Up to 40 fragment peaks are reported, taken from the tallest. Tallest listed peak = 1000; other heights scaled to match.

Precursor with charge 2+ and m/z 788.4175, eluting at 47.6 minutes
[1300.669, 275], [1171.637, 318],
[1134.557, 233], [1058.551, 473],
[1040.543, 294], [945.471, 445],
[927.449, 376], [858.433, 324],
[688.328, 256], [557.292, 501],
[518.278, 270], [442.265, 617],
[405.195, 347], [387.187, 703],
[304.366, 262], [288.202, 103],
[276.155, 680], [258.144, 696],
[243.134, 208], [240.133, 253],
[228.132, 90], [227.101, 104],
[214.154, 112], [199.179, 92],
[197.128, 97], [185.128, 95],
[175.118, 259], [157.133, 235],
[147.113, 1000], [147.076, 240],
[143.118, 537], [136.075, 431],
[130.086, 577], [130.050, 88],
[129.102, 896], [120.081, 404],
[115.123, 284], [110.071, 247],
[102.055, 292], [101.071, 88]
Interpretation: K(me)AIDDMVASLLEEK [85%]
Mods: methylation on K1
Formula: C68H118N16O24S
Monoisotopic mass: 1574.8226 Da
Share of listed intensity explained: 77%
Bond coverage: 10 of 13
Measured neutral mass: 1574.820 Da
Peak assignments:
102.055 → Imm-E
115.123 → a1+
129.102 → y1-H2O+
130.086 → y1-NH3+
147.113 → y1+
157.133 → internal AI-CO
185.128 → internal AI
197.128 → b2-NH3+
214.154 → b2+
243.134 → internal LE
258.144 → y2-H2O+
276.155 → y2+
387.187 → y3-H2O+
405.195 → y3+
442.265 → b4+
518.278 → y4+
557.292 → b5+
688.328 → b6+
858.433 → b8+
927.449 → b9-H2O+
945.471 → b9+
1040.543 → b10-H2O+
1058.551 → b10+
1134.557 → y10+
1171.637 → b11+
1300.669 → b12+

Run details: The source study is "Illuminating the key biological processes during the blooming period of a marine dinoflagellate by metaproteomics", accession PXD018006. The sample is from Prorocentrum donghaiense. Sample details: material: cells (field phytoplankton); setting: coastal sea, dinoflagellate bloom area; extract: tryptic peptides, high-pH reversed-phase fraction. The protein sample was treated with trypsin for digestion. The spectra come from Q Exactive HF, and fragmentation was by HCD.